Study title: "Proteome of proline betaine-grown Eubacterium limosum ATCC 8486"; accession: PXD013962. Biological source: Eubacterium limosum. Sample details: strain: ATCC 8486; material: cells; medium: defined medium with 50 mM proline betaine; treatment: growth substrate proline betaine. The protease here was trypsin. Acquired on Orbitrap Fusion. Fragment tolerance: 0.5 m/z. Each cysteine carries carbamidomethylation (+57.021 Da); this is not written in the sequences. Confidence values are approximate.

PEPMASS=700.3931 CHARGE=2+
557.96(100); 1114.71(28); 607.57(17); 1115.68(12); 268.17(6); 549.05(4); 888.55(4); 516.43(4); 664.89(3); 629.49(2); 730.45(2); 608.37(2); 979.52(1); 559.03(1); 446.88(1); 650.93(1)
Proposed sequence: VSVPEGTTILNAAK
Match confidence: 0.99
Other possibilities: none
Mods: none | Molecular formula: C61H106N16O21 | Precursor mass error: -0.1 ppm | Intensity explained: 94% | Cleavages seen: 5 of 13 | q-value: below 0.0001 | Neutral mass: 1398.772 Da | Order not shown by the fragments: V1-S2, P4-E5, G6-T8, L10-K14
Peaks accounted for: y5 516.43, y6 629.49, y9 888.55, y11 1114.71, y11++ 557.96, y12++ 607.57, y11-H2O++ 549.05, b3-H2O 268.17, y11 isotope 1115.68